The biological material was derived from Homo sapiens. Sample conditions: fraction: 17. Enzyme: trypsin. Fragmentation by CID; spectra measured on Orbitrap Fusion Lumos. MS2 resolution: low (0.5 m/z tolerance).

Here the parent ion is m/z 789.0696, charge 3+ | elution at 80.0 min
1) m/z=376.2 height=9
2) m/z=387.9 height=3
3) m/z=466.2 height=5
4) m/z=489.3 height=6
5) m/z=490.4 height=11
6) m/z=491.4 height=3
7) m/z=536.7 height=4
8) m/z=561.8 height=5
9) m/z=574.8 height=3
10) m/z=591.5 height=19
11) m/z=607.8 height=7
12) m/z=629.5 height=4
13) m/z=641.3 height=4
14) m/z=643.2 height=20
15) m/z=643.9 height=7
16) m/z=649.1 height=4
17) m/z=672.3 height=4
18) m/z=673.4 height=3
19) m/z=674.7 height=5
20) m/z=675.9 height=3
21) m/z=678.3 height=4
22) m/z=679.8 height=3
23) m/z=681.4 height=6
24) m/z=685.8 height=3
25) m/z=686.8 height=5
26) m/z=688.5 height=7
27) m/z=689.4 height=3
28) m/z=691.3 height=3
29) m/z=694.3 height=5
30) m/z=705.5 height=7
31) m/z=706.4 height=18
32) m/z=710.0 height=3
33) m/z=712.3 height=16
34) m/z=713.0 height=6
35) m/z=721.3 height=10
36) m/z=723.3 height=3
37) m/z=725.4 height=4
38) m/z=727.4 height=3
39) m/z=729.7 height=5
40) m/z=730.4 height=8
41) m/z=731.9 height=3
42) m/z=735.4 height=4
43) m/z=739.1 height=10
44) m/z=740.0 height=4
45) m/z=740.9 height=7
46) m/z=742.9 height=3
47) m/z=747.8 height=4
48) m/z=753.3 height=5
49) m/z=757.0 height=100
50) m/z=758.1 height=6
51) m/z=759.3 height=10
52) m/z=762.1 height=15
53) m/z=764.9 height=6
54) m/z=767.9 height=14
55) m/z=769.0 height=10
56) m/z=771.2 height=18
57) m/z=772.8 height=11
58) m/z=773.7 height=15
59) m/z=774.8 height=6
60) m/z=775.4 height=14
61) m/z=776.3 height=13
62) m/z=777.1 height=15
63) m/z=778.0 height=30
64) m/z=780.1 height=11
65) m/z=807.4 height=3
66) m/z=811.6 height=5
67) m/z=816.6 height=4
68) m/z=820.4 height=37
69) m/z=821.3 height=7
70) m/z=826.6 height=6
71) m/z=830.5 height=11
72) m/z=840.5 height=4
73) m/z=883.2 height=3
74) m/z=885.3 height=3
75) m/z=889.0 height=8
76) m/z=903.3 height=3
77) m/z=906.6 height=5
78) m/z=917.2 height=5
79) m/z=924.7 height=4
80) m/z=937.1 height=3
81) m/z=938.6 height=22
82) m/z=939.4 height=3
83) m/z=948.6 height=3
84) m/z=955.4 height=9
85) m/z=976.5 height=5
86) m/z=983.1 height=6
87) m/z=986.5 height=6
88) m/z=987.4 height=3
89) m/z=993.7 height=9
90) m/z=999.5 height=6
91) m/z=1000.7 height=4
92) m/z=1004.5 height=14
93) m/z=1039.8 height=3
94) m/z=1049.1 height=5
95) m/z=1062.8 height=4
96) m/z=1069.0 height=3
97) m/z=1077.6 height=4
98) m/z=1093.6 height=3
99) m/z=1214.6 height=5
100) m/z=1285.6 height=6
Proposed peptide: [TMT6plex]-SDQMEPSPLASSLSDTNK[TMT6plex]
Reliability: near certain, 99%
Chemical formula: C93[13C]8H167N23[15N]2O37S
Calculated mass: 2364.1885 Da
Error: -0.6 ppm
Explained intensity: 33%
Source protein: Nuclear receptor coactivator 2 (NCOA2, Q15596)
Protein positions: 649-666
Taxon: Homo sapiens
Observed mass: 2364.187 Da
Assignments:
376.2: y1+
490.4: y2+
491.4: y2+ iso1
591.5: y3+
643.2: b10++
681.4: y11++
691.3: b4+
706.4: y4+
721.3: b12-H2O++
773.7: y13++
775.4: y5-H2O+
778.0: b13-H2O++
820.4: b5+
821.3: b5+ iso1
830.5: b14++
906.6: y6+
938.6: b16++
993.7: y7+
1004.5: b7+
1214.6: b9+
1285.6: b10+